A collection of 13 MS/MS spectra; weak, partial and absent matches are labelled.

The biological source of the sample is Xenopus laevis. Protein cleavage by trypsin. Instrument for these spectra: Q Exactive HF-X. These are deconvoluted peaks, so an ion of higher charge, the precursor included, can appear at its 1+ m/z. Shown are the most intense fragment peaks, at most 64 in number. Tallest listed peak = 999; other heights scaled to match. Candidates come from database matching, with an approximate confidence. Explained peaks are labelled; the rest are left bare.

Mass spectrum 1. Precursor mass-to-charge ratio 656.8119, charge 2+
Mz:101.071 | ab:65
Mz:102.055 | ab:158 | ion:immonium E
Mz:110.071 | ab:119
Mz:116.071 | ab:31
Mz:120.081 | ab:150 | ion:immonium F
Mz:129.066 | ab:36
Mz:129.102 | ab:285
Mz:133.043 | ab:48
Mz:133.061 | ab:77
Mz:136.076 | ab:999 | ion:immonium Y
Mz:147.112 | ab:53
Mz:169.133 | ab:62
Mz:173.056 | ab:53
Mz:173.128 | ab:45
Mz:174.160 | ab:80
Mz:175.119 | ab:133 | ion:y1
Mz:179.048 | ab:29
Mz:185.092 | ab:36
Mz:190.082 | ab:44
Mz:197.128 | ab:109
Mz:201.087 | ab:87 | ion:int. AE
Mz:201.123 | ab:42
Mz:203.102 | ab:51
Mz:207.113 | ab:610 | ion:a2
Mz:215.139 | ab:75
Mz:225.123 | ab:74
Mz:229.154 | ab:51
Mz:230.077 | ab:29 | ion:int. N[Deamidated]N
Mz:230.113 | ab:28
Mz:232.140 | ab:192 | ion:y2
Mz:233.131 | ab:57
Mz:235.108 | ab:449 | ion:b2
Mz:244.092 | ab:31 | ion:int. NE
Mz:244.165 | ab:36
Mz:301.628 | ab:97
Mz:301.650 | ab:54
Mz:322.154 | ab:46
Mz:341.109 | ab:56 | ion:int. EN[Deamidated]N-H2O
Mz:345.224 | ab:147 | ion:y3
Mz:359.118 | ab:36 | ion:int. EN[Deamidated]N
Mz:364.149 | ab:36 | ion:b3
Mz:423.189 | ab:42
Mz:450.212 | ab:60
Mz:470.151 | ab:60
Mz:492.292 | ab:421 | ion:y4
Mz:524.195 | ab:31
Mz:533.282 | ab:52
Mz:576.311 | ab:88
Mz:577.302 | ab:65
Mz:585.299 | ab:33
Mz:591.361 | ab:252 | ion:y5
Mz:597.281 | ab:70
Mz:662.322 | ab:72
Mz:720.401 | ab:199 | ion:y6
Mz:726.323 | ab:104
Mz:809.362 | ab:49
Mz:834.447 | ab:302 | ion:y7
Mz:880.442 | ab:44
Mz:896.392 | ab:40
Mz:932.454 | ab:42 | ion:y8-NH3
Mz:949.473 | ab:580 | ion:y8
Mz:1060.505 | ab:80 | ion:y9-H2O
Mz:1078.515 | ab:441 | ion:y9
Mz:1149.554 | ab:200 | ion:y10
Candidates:
1. YAEN[Deamidated]NEVFLGR	0.99

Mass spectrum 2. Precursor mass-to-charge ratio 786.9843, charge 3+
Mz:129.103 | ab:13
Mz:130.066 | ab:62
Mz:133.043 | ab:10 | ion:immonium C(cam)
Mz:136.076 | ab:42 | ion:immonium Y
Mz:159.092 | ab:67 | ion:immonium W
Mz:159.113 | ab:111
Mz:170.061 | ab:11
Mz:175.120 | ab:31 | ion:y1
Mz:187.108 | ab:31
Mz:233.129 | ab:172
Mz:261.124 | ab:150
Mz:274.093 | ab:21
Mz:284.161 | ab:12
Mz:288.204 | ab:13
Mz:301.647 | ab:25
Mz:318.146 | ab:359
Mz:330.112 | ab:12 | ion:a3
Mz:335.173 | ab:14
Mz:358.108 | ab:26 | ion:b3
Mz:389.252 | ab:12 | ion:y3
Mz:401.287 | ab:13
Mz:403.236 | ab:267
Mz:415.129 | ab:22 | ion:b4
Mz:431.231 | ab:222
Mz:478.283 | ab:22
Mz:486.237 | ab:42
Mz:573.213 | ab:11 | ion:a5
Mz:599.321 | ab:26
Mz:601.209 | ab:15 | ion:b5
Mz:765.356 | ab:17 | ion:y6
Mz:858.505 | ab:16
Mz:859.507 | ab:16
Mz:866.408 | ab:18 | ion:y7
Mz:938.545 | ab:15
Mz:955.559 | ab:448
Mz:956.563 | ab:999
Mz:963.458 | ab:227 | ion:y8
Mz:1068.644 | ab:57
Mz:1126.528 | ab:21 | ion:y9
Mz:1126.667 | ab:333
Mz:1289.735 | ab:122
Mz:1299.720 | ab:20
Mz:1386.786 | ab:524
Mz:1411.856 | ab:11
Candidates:
1. C[Pyro-carbamidomethyl]DVGWSGEAC[Carbamidomethyl]QYPTTC[Carbamidomethyl]DLTR	0.40
2. another sequence or form	0.60

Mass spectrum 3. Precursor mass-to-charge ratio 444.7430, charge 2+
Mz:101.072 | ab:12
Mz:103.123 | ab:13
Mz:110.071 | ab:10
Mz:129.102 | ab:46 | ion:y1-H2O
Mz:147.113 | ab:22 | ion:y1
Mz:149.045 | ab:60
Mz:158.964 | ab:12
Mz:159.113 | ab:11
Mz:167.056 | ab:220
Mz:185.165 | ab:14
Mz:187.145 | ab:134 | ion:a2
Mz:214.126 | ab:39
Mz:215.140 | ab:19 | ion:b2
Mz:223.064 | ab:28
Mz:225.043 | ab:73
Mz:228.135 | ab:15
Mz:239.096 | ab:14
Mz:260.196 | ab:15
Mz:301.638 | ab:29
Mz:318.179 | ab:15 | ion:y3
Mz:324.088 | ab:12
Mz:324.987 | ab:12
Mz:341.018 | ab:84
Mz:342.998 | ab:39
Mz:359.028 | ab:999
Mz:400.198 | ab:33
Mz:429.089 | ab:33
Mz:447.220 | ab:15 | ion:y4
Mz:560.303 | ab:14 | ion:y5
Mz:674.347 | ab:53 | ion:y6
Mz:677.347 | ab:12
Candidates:
1. TLNIEGNK	0.90

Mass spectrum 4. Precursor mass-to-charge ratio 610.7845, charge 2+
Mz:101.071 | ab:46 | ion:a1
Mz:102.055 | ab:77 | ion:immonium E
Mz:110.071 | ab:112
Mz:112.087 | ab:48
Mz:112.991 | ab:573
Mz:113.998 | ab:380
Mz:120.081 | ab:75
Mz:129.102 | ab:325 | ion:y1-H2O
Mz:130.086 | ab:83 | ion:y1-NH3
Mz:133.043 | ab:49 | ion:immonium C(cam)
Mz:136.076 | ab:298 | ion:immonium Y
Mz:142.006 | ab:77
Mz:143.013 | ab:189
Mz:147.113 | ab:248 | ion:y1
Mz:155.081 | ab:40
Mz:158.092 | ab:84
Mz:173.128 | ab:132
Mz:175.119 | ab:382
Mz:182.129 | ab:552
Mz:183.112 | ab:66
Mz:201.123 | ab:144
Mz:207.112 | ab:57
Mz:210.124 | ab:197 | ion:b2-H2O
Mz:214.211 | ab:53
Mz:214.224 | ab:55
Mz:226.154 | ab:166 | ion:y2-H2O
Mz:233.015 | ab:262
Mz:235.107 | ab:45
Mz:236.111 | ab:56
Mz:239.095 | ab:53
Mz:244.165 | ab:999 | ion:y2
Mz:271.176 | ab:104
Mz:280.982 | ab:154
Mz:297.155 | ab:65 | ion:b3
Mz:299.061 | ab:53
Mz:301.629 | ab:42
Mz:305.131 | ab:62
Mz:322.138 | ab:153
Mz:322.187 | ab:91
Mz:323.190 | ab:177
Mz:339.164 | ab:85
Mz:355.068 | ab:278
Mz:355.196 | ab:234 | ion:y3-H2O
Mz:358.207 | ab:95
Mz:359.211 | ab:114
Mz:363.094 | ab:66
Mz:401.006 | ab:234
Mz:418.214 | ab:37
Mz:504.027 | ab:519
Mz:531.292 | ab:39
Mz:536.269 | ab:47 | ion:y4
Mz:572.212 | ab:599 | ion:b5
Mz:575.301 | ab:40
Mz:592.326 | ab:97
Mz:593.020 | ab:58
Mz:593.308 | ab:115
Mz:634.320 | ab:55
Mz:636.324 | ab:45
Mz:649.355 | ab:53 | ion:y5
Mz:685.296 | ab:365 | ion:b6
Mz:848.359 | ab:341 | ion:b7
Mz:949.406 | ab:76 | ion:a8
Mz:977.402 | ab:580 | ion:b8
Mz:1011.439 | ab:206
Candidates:
1. QVS[Dehydrated]C[Carbamidomethyl]DIYEPK	0.15
2. QVSC[Carbamidomethyl]D[Dehydrated]IYEPK	0.15
3. another sequence or form	0.70
These differ only in where the modification sits.

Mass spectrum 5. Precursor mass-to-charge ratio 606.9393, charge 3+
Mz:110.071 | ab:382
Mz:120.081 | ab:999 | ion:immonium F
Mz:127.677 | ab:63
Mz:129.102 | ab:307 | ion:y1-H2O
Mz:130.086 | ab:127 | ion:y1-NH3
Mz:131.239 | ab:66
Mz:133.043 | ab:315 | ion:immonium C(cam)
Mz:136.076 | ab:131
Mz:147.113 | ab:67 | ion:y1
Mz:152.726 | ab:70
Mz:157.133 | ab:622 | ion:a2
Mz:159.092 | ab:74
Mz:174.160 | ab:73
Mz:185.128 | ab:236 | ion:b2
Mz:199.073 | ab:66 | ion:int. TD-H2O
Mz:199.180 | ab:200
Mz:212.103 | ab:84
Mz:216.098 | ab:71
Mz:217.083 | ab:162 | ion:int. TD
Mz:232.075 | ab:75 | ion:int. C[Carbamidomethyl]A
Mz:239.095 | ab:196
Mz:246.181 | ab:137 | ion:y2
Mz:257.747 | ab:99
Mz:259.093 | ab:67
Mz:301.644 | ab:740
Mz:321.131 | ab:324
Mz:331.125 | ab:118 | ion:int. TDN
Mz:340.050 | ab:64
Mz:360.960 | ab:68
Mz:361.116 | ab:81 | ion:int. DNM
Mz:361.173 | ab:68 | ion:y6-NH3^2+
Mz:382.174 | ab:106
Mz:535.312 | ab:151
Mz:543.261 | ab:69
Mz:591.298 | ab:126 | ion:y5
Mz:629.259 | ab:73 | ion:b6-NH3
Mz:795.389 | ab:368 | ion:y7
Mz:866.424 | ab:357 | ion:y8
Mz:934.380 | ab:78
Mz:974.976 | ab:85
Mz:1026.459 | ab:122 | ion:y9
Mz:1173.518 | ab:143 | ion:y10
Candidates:
1. AITDNMFC[Carbamidomethyl]AGFDTEVK	0.99

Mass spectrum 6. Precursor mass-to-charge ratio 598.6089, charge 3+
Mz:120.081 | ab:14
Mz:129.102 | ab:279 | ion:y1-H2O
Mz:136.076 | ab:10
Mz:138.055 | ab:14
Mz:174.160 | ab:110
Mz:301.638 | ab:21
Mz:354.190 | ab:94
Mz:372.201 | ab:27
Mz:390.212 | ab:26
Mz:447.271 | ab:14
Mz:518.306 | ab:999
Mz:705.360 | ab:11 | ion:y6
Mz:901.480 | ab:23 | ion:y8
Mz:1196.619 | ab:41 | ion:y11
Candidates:
1. AMSM[Oxidation]C[Carbamidomethyl]PPTPVGC[Carbamidomethyl]ELVK at M+1	0.30
2. AM[Oxidation]SMC[Carbamidomethyl]PPTPVGC[Carbamidomethyl]ELVK at M+1	0.25
3. another sequence or form	0.45
These differ only in where the modification sits.

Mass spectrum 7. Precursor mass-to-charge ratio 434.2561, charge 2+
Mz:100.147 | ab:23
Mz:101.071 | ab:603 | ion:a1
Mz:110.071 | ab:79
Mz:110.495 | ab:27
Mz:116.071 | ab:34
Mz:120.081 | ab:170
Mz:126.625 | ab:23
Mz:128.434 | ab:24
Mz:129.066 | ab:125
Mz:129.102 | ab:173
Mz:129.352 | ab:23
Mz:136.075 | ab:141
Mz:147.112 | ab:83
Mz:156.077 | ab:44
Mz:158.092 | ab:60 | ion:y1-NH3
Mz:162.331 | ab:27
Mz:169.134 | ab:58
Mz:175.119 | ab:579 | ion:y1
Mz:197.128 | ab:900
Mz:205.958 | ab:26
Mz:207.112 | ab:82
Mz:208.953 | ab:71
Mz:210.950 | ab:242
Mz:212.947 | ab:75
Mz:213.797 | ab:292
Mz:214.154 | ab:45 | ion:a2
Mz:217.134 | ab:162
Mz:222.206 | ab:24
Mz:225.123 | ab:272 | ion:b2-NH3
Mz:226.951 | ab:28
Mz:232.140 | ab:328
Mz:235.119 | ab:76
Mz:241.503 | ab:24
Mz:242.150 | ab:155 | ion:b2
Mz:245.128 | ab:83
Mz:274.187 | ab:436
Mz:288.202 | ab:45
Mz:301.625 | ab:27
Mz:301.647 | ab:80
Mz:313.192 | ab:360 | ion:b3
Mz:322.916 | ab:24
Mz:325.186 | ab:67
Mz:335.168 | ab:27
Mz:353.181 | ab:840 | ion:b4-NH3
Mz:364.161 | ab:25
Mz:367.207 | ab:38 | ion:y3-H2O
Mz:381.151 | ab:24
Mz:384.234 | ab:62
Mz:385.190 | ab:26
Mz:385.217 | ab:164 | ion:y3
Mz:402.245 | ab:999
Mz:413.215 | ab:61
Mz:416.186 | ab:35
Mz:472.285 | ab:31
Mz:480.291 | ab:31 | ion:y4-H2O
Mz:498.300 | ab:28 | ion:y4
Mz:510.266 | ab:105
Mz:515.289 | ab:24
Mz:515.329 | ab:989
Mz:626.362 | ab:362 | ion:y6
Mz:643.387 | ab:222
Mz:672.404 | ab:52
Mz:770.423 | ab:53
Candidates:
1. QLAGLP[Oxidation]PR	0.25
2. QLAGLPP[Oxidation]R	0.25
3. another sequence or form	0.50
These differ only in where the modification sits.

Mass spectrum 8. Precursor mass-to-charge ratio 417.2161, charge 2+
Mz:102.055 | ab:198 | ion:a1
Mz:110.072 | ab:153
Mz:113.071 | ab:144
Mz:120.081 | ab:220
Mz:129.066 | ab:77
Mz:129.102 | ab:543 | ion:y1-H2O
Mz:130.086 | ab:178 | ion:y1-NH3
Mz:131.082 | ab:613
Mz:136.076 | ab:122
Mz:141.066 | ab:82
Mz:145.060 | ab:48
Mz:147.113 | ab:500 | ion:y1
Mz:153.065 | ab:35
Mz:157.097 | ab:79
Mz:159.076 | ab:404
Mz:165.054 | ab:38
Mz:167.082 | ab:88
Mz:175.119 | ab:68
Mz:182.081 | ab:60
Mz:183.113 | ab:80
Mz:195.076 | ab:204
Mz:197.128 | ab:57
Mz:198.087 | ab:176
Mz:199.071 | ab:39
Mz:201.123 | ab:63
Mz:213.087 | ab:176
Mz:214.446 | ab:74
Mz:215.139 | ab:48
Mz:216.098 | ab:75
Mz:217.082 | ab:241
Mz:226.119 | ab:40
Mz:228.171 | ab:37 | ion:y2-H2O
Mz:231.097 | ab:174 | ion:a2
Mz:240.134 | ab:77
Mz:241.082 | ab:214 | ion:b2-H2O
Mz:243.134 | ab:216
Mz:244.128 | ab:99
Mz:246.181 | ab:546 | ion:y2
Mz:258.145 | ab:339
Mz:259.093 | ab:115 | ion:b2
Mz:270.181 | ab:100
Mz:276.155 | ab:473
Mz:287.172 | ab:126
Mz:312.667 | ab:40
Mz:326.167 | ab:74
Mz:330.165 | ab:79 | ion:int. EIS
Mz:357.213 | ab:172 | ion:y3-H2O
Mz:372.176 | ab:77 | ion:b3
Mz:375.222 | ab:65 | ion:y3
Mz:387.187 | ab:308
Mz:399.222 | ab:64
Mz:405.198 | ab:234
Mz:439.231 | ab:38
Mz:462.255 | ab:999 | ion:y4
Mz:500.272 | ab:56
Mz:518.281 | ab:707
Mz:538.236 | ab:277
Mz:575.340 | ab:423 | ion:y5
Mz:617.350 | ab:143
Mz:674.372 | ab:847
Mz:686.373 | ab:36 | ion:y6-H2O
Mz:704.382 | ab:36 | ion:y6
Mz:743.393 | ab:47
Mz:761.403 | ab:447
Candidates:
1. EEISEVK	0.99

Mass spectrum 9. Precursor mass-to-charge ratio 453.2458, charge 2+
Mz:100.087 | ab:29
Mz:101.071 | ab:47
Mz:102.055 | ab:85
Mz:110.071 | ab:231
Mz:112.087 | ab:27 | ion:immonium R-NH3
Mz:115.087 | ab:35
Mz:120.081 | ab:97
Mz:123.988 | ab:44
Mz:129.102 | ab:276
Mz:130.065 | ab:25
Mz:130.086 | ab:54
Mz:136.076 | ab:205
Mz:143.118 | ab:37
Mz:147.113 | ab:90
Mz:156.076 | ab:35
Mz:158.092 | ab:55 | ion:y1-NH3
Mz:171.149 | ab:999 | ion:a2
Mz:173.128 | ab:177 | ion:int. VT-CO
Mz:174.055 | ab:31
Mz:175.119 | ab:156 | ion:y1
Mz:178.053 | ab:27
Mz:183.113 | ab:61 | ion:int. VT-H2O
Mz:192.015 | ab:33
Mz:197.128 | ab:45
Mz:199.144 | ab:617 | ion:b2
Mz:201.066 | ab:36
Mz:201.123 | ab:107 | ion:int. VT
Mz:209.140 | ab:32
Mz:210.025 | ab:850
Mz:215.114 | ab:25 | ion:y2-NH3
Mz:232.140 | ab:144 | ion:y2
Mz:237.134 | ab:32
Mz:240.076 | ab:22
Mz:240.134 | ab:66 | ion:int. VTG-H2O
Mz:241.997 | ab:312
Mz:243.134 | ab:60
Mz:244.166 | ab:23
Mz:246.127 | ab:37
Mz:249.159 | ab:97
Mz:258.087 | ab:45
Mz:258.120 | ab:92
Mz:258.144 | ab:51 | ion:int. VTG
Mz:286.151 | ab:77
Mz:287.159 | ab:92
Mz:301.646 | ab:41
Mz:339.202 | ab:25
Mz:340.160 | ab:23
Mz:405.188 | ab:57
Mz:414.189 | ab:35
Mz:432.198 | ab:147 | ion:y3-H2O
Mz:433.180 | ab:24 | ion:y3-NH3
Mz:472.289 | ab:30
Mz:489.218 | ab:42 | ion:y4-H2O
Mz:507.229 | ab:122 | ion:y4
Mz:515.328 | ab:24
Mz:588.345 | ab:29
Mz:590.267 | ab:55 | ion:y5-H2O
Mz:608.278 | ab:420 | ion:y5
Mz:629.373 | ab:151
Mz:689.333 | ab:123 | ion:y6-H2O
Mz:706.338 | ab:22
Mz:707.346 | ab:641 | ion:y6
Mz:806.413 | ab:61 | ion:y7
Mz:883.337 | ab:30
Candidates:
1. VVVTGW[Dioxidation]GR	0.90

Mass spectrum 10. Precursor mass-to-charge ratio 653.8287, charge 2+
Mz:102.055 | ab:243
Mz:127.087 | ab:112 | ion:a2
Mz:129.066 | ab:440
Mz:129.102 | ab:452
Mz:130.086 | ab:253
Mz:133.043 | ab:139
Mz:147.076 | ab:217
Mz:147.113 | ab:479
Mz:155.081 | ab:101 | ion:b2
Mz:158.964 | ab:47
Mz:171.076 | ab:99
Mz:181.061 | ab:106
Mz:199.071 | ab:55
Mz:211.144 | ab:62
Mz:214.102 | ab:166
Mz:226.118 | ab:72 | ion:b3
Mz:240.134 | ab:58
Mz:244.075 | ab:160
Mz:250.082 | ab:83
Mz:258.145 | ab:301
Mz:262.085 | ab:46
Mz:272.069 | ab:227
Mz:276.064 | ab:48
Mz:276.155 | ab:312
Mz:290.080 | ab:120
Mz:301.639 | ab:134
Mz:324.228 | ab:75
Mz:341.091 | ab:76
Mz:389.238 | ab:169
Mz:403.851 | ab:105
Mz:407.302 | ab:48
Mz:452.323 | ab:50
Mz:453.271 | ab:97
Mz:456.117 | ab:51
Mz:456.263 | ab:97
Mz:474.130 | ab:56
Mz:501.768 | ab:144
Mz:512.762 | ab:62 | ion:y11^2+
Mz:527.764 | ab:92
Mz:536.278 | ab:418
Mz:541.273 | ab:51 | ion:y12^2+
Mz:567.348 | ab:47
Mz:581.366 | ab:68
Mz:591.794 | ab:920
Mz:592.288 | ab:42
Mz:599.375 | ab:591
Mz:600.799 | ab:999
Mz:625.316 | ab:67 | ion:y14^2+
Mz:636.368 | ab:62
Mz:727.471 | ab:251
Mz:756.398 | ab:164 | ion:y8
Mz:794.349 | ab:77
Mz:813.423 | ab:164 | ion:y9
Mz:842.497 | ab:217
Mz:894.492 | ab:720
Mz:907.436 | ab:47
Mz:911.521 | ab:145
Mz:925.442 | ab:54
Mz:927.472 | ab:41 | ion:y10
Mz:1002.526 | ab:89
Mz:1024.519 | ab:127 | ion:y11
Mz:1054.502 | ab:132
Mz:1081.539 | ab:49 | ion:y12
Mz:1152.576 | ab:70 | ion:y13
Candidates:
1. GPAGPNGPAGTTGPR	0.90

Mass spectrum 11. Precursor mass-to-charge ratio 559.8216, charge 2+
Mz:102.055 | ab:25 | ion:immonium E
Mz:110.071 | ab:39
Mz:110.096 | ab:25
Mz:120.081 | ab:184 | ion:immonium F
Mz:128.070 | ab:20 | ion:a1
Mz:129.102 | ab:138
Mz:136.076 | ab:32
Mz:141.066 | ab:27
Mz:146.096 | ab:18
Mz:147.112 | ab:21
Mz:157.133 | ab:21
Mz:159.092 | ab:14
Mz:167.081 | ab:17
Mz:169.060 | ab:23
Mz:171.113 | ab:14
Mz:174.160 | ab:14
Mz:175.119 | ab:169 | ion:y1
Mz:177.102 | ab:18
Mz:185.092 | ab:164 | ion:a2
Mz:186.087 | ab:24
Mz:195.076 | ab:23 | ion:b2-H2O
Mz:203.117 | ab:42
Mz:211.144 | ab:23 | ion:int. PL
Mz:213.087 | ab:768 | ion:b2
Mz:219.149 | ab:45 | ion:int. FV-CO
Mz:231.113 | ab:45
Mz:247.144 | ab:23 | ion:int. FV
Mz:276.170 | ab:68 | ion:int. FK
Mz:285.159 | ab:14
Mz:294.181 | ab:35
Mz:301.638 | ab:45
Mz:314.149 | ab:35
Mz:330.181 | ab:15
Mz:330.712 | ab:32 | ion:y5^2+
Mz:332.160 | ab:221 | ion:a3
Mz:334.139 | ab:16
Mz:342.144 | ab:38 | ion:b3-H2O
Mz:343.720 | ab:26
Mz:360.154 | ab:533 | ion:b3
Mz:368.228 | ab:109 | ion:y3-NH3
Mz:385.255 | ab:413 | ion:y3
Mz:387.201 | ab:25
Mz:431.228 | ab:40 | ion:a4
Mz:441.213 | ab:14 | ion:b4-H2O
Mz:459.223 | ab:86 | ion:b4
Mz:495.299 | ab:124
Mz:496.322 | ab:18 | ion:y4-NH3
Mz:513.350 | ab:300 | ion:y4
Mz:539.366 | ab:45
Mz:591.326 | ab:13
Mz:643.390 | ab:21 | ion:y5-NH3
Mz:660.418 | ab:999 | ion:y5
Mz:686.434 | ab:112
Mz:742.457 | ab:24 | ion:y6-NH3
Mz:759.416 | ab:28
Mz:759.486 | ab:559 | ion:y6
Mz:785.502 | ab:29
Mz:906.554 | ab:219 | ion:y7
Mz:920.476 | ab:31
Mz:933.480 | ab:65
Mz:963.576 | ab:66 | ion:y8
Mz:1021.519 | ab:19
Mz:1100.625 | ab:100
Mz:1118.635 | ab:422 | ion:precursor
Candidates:
1. [Delta:H(2)C(2)]-EGFVFKPLR	0.85
2. another sequence or form	0.15

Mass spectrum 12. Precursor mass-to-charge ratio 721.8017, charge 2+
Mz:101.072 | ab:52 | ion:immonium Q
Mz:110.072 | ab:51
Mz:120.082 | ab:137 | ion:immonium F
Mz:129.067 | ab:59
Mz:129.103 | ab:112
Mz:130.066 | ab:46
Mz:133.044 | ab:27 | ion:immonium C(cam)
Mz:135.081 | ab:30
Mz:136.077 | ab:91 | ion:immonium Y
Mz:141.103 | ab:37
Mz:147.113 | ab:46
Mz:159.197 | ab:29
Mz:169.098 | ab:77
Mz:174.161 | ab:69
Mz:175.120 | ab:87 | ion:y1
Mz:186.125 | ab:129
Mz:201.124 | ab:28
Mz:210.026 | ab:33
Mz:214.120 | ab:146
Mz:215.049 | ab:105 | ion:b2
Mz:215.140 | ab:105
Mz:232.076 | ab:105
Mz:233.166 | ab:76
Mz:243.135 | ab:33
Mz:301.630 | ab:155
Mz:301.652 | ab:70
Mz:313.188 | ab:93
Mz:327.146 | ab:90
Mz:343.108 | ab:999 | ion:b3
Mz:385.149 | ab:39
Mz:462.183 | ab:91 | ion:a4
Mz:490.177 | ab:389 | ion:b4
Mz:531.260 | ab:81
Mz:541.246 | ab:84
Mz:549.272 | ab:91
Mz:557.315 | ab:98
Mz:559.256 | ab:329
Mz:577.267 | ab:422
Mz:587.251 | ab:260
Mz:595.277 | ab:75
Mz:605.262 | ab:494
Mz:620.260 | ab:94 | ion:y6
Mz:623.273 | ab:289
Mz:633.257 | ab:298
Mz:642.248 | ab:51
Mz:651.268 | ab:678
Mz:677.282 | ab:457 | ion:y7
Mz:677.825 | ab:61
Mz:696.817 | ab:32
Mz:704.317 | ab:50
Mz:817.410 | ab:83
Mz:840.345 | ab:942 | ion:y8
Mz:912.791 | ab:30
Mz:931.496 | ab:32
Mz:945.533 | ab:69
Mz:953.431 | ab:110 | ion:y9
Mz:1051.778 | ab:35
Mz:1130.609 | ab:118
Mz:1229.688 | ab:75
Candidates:
1. C[Pyro-carbamidomethyl]AQFIYGGC[Carbamidomethyl]GGNR	0.75
2. another sequence or form	0.25

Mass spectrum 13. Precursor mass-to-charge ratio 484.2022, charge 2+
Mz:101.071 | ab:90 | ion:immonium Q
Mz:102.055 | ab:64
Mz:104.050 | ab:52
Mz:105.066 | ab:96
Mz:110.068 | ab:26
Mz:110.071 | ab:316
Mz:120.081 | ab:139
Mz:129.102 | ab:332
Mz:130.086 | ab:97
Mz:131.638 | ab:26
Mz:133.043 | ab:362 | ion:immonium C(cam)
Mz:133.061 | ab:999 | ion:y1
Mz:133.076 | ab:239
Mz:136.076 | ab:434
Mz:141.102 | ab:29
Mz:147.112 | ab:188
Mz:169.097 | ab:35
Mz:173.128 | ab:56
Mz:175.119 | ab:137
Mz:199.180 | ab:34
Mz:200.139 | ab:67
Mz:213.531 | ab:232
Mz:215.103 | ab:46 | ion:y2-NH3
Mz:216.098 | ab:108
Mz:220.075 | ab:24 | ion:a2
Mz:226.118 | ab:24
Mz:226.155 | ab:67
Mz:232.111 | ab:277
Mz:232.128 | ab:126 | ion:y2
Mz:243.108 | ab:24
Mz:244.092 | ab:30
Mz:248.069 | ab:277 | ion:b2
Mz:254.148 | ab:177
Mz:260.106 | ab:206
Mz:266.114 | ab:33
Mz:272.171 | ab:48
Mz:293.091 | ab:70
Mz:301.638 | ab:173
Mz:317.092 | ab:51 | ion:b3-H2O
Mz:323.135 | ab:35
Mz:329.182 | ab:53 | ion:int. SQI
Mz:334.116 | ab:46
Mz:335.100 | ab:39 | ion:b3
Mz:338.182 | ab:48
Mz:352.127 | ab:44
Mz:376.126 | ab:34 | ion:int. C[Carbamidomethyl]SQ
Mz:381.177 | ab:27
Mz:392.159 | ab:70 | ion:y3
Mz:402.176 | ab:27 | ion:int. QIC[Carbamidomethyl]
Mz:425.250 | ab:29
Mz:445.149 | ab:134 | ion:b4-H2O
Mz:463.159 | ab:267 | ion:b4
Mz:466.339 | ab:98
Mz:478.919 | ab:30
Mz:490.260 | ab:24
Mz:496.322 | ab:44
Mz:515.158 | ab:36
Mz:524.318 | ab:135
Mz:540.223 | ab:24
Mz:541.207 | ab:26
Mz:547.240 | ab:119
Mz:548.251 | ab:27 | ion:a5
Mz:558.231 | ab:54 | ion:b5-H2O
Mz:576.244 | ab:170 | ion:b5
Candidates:
1. SC[Carbamidomethyl]SQIC[Carbamidomethyl]VN	0.99